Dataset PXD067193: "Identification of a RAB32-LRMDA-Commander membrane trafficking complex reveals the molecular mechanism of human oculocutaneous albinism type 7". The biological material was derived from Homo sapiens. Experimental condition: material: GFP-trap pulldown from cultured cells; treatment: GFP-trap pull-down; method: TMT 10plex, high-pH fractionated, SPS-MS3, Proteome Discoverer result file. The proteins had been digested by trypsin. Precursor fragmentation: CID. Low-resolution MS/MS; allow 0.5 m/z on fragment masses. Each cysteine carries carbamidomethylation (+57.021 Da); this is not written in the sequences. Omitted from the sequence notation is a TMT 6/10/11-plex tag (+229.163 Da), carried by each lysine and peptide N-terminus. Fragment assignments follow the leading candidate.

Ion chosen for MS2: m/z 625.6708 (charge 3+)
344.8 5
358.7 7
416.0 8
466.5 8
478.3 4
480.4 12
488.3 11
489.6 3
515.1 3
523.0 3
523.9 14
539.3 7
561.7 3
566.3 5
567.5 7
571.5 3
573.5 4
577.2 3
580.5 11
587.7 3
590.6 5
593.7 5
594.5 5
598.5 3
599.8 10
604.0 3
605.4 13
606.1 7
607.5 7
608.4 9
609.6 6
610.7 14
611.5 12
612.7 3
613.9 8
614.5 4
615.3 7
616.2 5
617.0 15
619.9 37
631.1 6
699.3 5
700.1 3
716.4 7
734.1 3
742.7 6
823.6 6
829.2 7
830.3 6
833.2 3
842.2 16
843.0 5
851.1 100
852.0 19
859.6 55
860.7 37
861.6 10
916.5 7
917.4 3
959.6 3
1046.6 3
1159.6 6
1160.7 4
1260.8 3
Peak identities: y4 (478.3), b4^2 (480.4), y10^2 or b6^2 (580.5), y5 (615.3), prec-H2O^3 (619.9), b7^2 (631.1), b11-H2O^2 (842.2), b11^2 (851.1), y8 (916.5), y8 iso1 (917.4), b4 (959.6), b5 (1046.6), b7 (1260.8)
Likeliest peptide: KENESLTHSTDR
ID confidence: high
Elemental formula: C72[13C]8H133N21[15N]2O28 | Bonds covered: 5 of 11 | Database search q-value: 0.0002 | Protein's organism: Homo sapiens